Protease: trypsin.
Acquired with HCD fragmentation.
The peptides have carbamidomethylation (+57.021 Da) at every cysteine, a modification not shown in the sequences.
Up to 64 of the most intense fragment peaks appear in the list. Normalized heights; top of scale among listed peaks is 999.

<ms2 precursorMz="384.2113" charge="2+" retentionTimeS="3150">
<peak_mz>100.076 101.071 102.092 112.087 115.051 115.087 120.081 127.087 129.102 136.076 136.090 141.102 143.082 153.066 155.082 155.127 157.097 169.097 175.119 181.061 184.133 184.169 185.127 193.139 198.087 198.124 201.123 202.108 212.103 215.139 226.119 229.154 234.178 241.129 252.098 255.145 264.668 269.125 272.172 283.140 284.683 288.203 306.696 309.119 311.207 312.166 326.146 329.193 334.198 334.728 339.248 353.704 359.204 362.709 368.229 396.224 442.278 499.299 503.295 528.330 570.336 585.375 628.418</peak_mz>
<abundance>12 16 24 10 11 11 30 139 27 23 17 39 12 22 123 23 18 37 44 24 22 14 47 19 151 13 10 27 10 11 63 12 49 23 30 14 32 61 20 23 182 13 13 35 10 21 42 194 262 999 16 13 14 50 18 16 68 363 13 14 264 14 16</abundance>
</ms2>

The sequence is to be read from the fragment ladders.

The neutral mass calculated from the precursor m/z 384.2113 and charge 2+ is 766.408 Da.

The y series goes from the C-terminus, and its starting value is water plus a proton (19.018):
y1 175.119: +156.101 = R
y2 272.172: +97.053 = P
y3 329.193: +57.021 = G
y4 442.278: +113.085 = L/I
y5 499.299: +57.021 = G
y6 570.336: +71.037 = A
Whole peptide (MH+) minus the last y ion: 197.08 = a gap, left open

Series: b; read from: N-terminus; start: a proton (1.007):
b? 198.087: +197.080 = a gap, left open
b? 269.125: +71.038 = A
b? 326.146: +57.021 = G

Result: [197.080 Da]AGLGPR, incomplete where a mass is shown. Mass does not tell L from I, so L stands for either.

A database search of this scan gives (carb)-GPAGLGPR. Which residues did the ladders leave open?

197.080: (carb)-GP, 197.080 by calculation
Peptide mass: 766.409 Da (calculated).

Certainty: almost certain, 99%
Interpreted peaks:
* 112.087 = R-NH3 immonium
* 175.119 = y(1)
* 198.087 = b(2)
* 226.119 = internal-PAG
* 241.129 = a(3)
* 255.145 = y(2)-NH3
* 269.125 = b(3)
* 272.172 = y(2)
* 312.166 = y(3)-NH3
* 326.146 = b(4)
* 329.193 = y(3)
* 334.198 = y(7)++
* 396.224 = internal-PAGLG
* 442.278 = y(4)
* 499.299 = y(5)
* 570.336 = y(6)